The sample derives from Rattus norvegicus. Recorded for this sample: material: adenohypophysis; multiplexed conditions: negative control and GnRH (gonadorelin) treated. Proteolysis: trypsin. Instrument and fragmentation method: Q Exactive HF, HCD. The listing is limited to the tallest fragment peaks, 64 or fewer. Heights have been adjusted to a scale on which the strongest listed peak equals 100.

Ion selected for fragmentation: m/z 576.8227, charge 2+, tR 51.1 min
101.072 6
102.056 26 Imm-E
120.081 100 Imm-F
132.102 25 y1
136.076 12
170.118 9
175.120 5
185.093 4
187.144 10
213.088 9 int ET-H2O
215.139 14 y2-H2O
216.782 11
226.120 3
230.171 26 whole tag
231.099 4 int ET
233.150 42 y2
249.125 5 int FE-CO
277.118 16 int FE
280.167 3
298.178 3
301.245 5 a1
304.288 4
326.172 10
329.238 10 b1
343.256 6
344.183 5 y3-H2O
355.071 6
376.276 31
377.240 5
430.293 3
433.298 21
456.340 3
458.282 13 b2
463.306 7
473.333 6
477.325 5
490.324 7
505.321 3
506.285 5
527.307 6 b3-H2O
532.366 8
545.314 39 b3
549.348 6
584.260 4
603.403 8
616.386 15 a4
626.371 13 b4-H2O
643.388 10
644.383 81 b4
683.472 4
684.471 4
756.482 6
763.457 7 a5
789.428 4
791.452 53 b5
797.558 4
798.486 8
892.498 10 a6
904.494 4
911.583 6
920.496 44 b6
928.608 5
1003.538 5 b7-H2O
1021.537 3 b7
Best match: [TMT6plex]-VESVFETL (prob. 0.99)
Modifications: a TMT 6/10/11-plex tag on the N-terminus; Elemental formula: C50[13C]4H86N9[15N]O17; Monoisotopic mass: 1151.6277 Da; Precursor mass error: +2.7 ppm; Matched intensity: 68%; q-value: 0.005; Source protein: Hypoxia up-regulated protein 1 (Hyou1, Q63617); Taxon: Rattus norvegicus; Order not fixed by the main ion series: none